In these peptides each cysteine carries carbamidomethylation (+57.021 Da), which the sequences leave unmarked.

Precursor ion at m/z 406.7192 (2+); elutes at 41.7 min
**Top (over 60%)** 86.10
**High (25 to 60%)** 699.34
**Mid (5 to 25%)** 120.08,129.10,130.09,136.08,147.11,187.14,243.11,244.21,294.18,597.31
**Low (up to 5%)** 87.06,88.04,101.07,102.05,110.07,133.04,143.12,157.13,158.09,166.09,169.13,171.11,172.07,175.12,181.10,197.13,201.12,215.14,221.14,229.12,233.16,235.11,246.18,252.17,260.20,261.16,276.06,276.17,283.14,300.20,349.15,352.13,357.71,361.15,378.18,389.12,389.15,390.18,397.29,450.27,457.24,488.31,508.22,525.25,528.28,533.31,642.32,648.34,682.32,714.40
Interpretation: IGNAYFK
Match confidence: high, 99%
PTMs: none; Calculated monoisotopic mass: 811.4228 Da; Share of listed intensity explained: 71%; Bonds covered: 6 of 6; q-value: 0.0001; From protein: TPR repeat protein (EHI_023300, C4LUP1); Residues the ladder does not order: none
Assigned peaks:
y1	147.11
y2	294.18
y3	457.24
y4	528.28
y5	642.32
y6	699.34
b2	171.11
y1-H2O	129.10
y1-NH3	130.09
y2-H2O	276.17
y6-NH3	682.32
a2	143.12
internal-GN	172.07
internal-AY	235.11
internal-GNA	243.11
internal-NAY	349.15
imm(L/I)	86.10
imm(N)	87.06
imm(F)	120.08
imm(Y)	136.08

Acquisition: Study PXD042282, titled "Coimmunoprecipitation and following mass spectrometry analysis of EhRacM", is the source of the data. Biological source: Entamoeba histolytica HM-1:IMSS. The study asks which proteins bind the Rho small GTPase EhRacM, a negative regulator of macropinocytosis in Entamoeba histolytica. HA-tagged EhRacM and an empty HA vector (mock) were expressed in trophozoites, crosslinked, and immunoprecipitated with anti-HA. Three independent co-IP pairs were analysed by shotgun proteomics. Conditions of this sample: strain: HM-1:IMSS; material: trophozoites; genotype: HA-EhRacM overexpression; treatment: DSP crosslinking; medium: BIS medium; extract: anti-HA co-immunoprecipitation eluate. Protease: trypsin. The measurements were made on Orbitrap Fusion Lumos.